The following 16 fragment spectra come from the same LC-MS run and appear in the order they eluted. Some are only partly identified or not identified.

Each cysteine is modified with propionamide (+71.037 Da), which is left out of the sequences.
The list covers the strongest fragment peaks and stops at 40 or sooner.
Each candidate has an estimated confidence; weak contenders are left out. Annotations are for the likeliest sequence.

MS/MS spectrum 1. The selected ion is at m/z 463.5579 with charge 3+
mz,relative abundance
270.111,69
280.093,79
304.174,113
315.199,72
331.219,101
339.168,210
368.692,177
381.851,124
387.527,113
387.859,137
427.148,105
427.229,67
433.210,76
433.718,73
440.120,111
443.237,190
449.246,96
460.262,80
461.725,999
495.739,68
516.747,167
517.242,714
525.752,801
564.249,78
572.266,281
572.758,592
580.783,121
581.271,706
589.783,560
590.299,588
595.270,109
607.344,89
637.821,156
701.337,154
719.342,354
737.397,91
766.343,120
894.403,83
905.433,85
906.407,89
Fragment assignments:
331.219	y2
460.262	y3
304.174	y4++
368.692	y5++
433.210	y6++
461.725	y7++
525.752	y8++
589.783	y9++
339.168	b3
443.237	y3-NH3
590.299	y4-NH3
719.342	y5-NH3
516.747	y8-H2O++
517.242	y8-NH3++
580.783	y9-H2O++
581.271	y9-NH3++
First choice: [-18.0106]-EVQQGEEFERR
Probability: 75%
Observed mass: 1387.652 Da

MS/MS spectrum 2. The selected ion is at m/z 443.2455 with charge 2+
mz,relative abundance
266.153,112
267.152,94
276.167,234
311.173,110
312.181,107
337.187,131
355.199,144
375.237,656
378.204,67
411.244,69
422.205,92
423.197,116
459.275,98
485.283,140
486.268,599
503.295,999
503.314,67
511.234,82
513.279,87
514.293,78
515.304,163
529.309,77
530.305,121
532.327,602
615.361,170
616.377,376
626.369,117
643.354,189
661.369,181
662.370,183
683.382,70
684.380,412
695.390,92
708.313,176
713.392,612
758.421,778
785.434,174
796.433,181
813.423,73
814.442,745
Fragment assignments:
276.167	y2
375.237	y3
503.295	y4
616.377	y5
814.442	y7
485.283	y4-H2O
486.268	y4-NH3
796.433	y7-H2O
311.173	internal S[-18.0106]LQ
First choice: AES[-18.0106]LQVTR
Probability: 50%
Competing matches: AE[-18.0106]SLQVTR 40%
Species: Homo sapiens | Observed mass: 884.476 Da

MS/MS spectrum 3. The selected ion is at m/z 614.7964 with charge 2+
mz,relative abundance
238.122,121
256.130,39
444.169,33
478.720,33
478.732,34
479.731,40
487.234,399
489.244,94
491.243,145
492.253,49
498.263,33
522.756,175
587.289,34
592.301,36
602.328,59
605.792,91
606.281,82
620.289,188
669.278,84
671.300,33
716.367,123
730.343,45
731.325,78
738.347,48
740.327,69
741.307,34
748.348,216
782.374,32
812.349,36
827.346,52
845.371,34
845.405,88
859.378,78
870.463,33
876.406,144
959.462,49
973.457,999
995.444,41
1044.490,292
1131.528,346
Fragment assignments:
491.243	y5
620.289	y6
748.348	y7
876.406	y8
973.457	y9
487.234	y9++
1044.490	y10
522.756	y10++
1131.528	y11
256.130	b3
738.347	b7
995.444	b10
730.343	y7-H2O
731.325	y7-NH3
859.378	y8-NH3
478.720	y9-NH3++
238.122	b3-H2O
605.792	p-H2O++
606.281	p-NH3++
444.169	internal QEGE
First choice: PSAPQQEGEASK
Probability: 99%
Mods: none | Molecular formula: C50H81N15O21 | Share of listed intensity explained: 77% | Species: Homo sapiens | Observed mass: 1227.578 Da | Order not fixed by the main ion series: G8-A10, S11-K12

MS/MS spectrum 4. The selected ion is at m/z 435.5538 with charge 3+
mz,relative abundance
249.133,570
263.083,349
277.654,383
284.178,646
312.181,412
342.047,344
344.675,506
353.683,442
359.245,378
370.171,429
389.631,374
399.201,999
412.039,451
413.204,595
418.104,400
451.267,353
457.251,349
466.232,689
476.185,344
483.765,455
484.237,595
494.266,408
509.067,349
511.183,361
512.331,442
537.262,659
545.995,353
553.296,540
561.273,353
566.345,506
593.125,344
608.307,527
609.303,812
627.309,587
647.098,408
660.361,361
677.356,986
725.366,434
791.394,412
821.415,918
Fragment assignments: no ion series assigned
First choice: no confident match
Observed mass: 1303.640 Da

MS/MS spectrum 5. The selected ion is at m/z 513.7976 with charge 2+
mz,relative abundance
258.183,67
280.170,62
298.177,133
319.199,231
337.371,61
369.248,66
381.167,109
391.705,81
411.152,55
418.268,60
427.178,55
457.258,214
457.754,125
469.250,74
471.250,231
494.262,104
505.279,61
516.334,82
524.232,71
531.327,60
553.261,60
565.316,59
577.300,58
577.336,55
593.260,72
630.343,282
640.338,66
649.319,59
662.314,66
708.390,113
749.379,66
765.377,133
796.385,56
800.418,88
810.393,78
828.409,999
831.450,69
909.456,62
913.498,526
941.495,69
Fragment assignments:
319.199	y3
418.268	y4
630.343	y6
800.418	y8
913.498	y9
457.258	y9++
708.390	b7
391.705	y8-H2O++
494.262	b5-H2O
505.279	p-NH3++
298.177	internal PVT
First choice: LLST[-18.0106]DPVTAK
Probability: 55%
Competing matches: LLS[-18.0106]TDPVTAK 35%
Species: Homo sapiens | Observed mass: 1025.581 Da

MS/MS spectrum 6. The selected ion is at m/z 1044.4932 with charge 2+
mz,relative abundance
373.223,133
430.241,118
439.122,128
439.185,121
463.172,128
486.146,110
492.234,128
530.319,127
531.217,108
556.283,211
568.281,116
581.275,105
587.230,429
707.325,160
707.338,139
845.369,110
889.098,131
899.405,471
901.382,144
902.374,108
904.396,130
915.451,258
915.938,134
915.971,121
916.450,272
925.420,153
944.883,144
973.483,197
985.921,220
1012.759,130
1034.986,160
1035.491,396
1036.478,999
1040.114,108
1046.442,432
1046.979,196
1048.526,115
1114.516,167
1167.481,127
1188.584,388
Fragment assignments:
373.223	y3
430.241	y4
1188.584	y11
915.451	y18++
899.405	b10
1034.986	p-H2O++
1035.491	p-NH3++
First choice: GAEPETGSAVSAAQCQVGPTR as its M+1 isotope
Probability: 35%
Observed mass: 2086.972 Da (M+1 peak)

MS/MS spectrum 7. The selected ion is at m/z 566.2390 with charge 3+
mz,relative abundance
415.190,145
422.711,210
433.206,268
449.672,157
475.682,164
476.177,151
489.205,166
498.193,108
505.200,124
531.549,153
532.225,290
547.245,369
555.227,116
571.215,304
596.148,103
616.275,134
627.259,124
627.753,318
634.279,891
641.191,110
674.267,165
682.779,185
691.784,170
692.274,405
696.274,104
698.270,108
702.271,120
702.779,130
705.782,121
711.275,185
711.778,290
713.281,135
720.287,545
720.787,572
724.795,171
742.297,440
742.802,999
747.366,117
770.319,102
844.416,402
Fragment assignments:
433.206	y3
547.245	y4
634.279	y5
747.366	y6
844.416	y7
422.711	y7++
627.259	y10++
691.784	y11++
742.297	y12++
415.190	y3-H2O
616.275	y5-H2O
682.779	y11-H2O++
First choice: NVTELNEPLSNEER + an iron(III) ion in place of three protons (+52.911 Da) (site open)
Probability: 90%
Species: Homo sapiens | Observed mass: 1695.695 Da

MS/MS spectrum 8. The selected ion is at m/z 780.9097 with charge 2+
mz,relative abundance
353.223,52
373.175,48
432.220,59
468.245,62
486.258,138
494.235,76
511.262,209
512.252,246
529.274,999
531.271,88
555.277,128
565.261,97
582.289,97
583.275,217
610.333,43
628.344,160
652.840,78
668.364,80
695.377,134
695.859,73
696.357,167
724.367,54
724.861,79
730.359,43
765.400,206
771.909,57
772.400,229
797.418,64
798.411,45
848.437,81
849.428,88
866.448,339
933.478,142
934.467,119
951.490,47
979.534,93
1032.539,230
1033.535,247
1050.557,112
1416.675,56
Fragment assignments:
432.220	y5
529.274	y6
628.344	y7
765.400	y8
866.448	y9
979.534	y10
695.859	y14++
724.367	y15++
353.223	b4
468.245	b5
582.289	b6
695.377	b7
933.478	b9
1032.539	b10
512.252	y6-NH3
848.437	y9-H2O
849.428	y9-NH3
652.840	y13-NH3++
565.261	b6-NH3
771.909	p-H2O++
772.400	p-NH3++
1033.535	b10 iso1
First choice: IGS[-18.0106]LDNITHVPGGGNK
Probability: 45%
Competing matches: IGSLD[-18.0106]NITHVPGGGNK 40%
Species: Homo sapiens | Observed mass: 1559.805 Da

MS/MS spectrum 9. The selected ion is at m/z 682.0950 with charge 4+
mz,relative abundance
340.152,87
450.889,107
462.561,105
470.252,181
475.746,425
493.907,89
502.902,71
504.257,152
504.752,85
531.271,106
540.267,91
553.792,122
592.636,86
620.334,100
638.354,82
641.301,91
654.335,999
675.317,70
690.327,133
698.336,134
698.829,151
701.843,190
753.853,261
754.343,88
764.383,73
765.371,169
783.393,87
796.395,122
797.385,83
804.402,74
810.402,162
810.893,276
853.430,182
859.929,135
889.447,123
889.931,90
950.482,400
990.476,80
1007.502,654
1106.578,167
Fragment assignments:
470.252	y3
654.335	y5
853.430	y7
950.482	y8
475.746	y8++
1007.502	y9
504.257	y9++
1106.578	y10
553.792	y10++
753.853	b13++
502.902	b13+++
810.402	b14++
859.929	b15++
592.636	b16+++
764.383	y6-H2O
765.371	y6-NH3
990.476	y9-NH3
340.152	b3-NH3
540.267	b5-NH3
638.354	b6-H2O
First choice: QVEVTVHKGD[-18.0106]ECQLVGPAQPSHWK
Probability: 15%
Competing matches: QVEVTVHKGDE[-18.0106]CQLVGPAQPSHWK 15%; QVEVT[-18.0106]VHKGDECQLVGPAQPSHWK 5%
Observed mass: 2724.351 Da

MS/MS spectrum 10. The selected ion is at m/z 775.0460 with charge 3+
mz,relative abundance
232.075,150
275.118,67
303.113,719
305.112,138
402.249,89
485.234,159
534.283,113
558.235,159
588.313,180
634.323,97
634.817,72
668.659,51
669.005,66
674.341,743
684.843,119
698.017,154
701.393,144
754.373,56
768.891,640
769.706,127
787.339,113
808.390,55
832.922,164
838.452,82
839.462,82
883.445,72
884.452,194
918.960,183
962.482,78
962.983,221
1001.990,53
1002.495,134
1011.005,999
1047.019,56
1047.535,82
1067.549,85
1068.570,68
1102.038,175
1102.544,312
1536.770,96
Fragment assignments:
402.249	y3
588.313	y5
701.393	y6
838.452	y7
1067.549	y9
534.283	y9++
634.323	y11++
684.843	y12++
1536.770	y14
768.891	y14++
832.922	y15++
883.445	y16++
918.960	y17++
962.482	y18++
1011.005	y19++
674.341	y19+++
698.017	y20+++
232.075	b2
303.113	b3
558.235	b6
787.339	b8
1001.990	y19-H2O++
1002.495	y19-NH3++
275.118	a3
485.234	internal PSATQ
839.462	y7 iso1
First choice: CGAPSATQPATAETQHIADQVR
Probability: 99%
Mods: only the fixed ones | Molecular formula: C95H155N31O35S | Share of listed intensity explained: 77% | Species: Homo sapiens | Observed mass: 2322.116 Da | Specificity: one end was not made by the enzyme | Order not fixed by the main ion series: C1-G2, P9-A10, A12-E13, T14-Q15, A18-D19, Q20-R22

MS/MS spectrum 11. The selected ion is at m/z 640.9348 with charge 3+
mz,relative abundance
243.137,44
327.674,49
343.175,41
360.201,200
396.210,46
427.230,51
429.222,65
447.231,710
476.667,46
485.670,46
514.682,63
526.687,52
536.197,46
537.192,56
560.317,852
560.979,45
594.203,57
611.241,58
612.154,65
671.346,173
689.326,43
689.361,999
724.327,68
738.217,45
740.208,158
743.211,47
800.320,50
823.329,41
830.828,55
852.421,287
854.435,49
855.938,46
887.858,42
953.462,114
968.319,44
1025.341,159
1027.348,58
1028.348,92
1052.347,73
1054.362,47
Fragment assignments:
360.201	y4
447.231	y5
560.317	y6
689.361	y7
852.421	y8
953.462	y9
243.137	b2
612.154	b6
740.208	b7
968.319	b9
343.175	y4-NH3
429.222	y5-H2O
671.346	y7-H2O
830.828	y16-H2O++
1052.347	b10-NH3
First choice: IEGSGDQIDTYELSGGAR with an iron(III) ion in place of three protons (+52.911 Da) (unlocalised)
Probability: 90%
Species: Homo sapiens | Observed mass: 1919.783 Da

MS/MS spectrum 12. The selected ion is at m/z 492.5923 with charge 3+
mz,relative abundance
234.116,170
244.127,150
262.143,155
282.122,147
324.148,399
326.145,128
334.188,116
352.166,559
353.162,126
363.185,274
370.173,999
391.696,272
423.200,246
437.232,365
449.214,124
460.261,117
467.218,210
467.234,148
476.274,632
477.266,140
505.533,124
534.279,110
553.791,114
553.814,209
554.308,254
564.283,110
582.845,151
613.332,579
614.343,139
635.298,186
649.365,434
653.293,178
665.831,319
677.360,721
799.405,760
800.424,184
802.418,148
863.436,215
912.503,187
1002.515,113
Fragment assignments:
262.143	y2
363.185	y3
476.274	y4
613.332	y5
799.405	y6
912.503	y7
553.814	y9++
370.173	b4
467.218	b5
564.283	b6
677.360	b7
863.436	b8
244.127	y2-H2O
391.696	y6-NH3++
665.831	y12-NH3++
352.166	b4-H2O
449.214	b5-H2O
649.365	a7
324.148	internal WH
437.232	internal IWH
First choice: QGT[-18.0106]TPPIWHLTDK
Probability: 45%
Competing matches: QGTT[-18.0106]PPIWHLTDK 45%
Species: Homo sapiens | Observed mass: 1474.755 Da

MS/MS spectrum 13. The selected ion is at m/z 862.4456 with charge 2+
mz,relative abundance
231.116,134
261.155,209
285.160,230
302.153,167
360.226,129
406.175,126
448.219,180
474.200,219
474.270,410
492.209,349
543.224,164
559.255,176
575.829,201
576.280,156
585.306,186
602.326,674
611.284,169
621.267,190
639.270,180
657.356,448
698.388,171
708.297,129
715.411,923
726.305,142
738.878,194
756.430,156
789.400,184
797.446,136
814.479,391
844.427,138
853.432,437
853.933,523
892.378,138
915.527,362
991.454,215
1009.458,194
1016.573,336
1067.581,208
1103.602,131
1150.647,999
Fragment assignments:
261.155	y2
360.226	y3
474.270	y4
602.326	y5
715.411	y6
814.479	y7
915.527	y8
1016.573	y9
1103.602	y10
231.116	b2
302.153	b3
474.200	b5
621.267	b6
708.297	b7
1009.458	b10
585.306	y5-NH3
698.388	y6-NH3
797.446	y7-NH3
738.878	y14-NH3++
892.378	b9-H2O
991.454	b10-H2O
853.432	p-H2O++
853.933	p-NH3++
First choice: FT[-18.0106]AGDFSTTVIQNVNK
Probability: 45%
Competing matches: FTAGD[-18.0106]FSTTVIQNVNK 30%; FTAGDFS[-18.0106]TTVIQNVNK 10%
Species: Homo sapiens | Observed mass: 1722.877 Da

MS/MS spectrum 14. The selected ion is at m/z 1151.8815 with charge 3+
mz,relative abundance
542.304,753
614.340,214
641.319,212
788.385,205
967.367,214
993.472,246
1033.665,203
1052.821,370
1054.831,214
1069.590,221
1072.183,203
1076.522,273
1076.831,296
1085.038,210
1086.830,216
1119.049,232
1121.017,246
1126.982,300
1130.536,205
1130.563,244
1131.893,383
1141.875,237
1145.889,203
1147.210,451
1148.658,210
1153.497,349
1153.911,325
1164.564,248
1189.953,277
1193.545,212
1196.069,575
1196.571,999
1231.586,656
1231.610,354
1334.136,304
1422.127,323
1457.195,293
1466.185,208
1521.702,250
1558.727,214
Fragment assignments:
542.304	y5
1196.069	y23++
1231.586	y24++
1521.702	y29++
641.319	b6
1130.536	p-CH4SO+++
1145.889	p-H2O+++
1196.571	y23++ iso1
First choice: VQALNDM[+15.9949]GFAPEPAVVM[+31.9898]GHSGEDLPMVAPGNVR
Probability: 25%
Competing matches: VQALNDM[+15.9949]GFAPEPAVVMGHSGEDLPM[+31.9898]VAPGNVR 15%
Observed mass: 3452.623 Da

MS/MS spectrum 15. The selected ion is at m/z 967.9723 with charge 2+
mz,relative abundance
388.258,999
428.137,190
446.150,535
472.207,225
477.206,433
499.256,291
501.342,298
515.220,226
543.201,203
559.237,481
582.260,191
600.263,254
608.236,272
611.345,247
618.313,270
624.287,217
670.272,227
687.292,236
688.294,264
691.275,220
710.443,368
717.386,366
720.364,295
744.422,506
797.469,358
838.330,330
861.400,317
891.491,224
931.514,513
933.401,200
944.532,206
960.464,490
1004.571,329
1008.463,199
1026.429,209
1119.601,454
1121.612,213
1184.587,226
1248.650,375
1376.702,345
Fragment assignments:
388.258	y4
501.342	y5
744.422	y7
891.491	y8
1004.571	y9
1119.601	y10
1248.650	y11
1376.702	y12
446.150	b4
559.237	b5
687.292	b6
428.137	b4-H2O
670.272	b6-NH3
1026.429	b9-H2O
First choice: SENN[+0.9840]LQEDLFDQILAGK
Probability: 50%
Competing matches: SEN[+0.9840]NLQEDLFDQILAGK 45%
Species: Homo sapiens | Observed mass: 1933.930 Da

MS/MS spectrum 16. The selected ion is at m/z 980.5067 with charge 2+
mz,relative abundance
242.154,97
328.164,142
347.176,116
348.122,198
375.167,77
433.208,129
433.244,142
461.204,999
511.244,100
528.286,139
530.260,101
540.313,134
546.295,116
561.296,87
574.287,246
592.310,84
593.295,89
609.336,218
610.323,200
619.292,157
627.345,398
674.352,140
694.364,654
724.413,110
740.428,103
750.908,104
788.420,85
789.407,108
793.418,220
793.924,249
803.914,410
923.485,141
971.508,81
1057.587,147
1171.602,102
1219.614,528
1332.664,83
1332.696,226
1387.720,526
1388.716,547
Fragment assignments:
433.244	y4
1171.602	y10
793.418	y14++
923.485	y16++
375.167	b4
619.292	b6
789.407	b8
347.176	a4
971.508	p-H2O++
793.924	y14++ iso1
First choice: GGPYPFGIDPIWNIATNK
Probability: 55%
Observed mass: 1958.999 Da

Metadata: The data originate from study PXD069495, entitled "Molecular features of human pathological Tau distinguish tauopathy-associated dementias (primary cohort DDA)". The biological source of the sample is Homo sapiens. Sample details: material: cerebral cortex; clinical group: chronic traumatic encephalopathy; extract: sarkosyl-insoluble fraction. Digestion: trypsin. Recorded on timsTOF Pro.